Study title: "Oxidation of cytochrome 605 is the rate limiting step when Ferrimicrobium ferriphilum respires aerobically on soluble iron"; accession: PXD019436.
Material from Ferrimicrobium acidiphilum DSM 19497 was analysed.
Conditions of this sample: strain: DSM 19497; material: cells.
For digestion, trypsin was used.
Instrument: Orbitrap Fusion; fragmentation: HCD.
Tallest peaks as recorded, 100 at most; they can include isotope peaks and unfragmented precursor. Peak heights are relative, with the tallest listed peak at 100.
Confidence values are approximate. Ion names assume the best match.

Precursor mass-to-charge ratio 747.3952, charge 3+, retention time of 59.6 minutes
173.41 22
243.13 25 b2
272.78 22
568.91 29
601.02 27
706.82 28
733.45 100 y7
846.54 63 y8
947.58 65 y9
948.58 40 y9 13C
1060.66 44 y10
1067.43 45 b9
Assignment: LEFFDDANDLLTLVTTLTAK (prob. 90%)
Modifications: none | Theoretical neutral mass: 2239.1624 Da | Precursor mass error: +0.6 ppm | Backbone bonds with an ion: 6 of 19 | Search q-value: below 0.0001 | Protein: Protease synthase and sporulation protein PAI 2 (paiB, A0A0D8FRE6) | Position in protein: 113-132 | Taxon: Ferrimicrobium acidiphilum | Specificity: one end was not made by the enzyme | Stretches of unproven order: L1-E2, F3-D9, V14-K20